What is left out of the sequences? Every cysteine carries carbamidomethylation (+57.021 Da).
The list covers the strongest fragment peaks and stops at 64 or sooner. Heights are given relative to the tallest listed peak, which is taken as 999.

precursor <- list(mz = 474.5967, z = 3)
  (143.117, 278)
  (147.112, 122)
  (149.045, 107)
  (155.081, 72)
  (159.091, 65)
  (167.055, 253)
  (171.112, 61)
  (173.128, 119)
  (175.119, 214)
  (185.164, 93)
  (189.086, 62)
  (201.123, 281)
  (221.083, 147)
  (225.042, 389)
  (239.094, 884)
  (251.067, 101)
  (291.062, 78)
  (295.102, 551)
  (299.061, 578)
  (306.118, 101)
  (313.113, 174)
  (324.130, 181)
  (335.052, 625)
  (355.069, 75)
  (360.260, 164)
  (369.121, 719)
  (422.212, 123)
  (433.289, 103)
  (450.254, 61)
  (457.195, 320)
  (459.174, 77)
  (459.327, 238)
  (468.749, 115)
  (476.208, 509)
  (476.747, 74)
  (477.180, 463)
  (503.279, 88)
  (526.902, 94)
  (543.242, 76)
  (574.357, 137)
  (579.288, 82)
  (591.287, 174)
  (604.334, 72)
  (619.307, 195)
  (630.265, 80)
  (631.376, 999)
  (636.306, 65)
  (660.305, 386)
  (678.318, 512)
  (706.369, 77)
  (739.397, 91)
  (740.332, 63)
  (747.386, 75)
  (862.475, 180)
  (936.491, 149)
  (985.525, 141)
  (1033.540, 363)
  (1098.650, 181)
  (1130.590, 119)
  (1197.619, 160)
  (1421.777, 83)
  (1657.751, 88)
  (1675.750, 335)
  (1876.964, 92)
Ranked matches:
- GEHPGLSIGDVAK(+14.02)K: probable
- GEHPGLSIGDVAKK(+14.02): unlikely
Intensity explained: 24%
Backbone bonds with an ion: 8 of 13
Order not shown by the fragments: G1-H3, P4-L6, A12-K13
Peak annotations for the first candidate: 631.38 (y6) | 678.32 (b7) | 660.31 (b7-H2O) | 459.33 (y4) | 324.13 (b3) | 1098.65 (y11) | 591.29 (b6) | 360.26 (y3) | 574.36 (y5) | 147.11 (y1) | 306.12 (b3-H2O) | 1421.78 (precursor)

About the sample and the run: The origin of the sample is Homo sapiens. Sample conditions: material: kidney glomeruli (laser-microdissected, FFPE biopsy); clinical group: membranous nephropathy. Protein digestion was performed with trypsin. MS/MS acquired on Q Exactive.